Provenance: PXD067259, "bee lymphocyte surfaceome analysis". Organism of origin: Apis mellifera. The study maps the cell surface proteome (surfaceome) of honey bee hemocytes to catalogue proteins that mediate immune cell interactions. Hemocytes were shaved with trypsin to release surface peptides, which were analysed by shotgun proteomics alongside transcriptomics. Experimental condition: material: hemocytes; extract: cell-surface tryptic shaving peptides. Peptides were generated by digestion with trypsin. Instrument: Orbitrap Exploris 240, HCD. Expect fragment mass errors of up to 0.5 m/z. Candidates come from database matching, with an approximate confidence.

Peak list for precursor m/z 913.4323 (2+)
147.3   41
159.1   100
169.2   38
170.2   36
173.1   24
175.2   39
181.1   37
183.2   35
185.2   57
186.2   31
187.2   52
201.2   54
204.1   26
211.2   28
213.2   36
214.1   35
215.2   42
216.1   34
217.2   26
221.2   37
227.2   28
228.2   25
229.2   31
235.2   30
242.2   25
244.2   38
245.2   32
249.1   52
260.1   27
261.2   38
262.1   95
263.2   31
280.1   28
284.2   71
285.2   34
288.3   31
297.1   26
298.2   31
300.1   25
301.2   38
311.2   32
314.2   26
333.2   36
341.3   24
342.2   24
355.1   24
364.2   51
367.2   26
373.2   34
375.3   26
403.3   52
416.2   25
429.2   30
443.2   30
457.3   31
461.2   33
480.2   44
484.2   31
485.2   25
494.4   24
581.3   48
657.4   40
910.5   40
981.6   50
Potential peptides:
1) WNTDNTLATDITFADK (confidence 99%)
PTMs: none; Chemical formula: C80H120N20O29; Calculated mass: 1824.8530 Da; Mass error: -1.6 ppm; Bond coverage: 8 of 15; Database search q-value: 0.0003; Source protein: Voltage-dependent anion-selective channel (551325, A0A7M7TFT7); Species: Apis mellifera; Order not shown by the fragments: W1-N2, T3-L7, T9-I11
Ions assigned: y1 at 147.3, y2 at 262.1, b2-17 at 284.2, b2 at 301.2, y3 at 333.2, y4 at 480.2, y5 at 581.3, y8 at 910.5, y9 at 981.6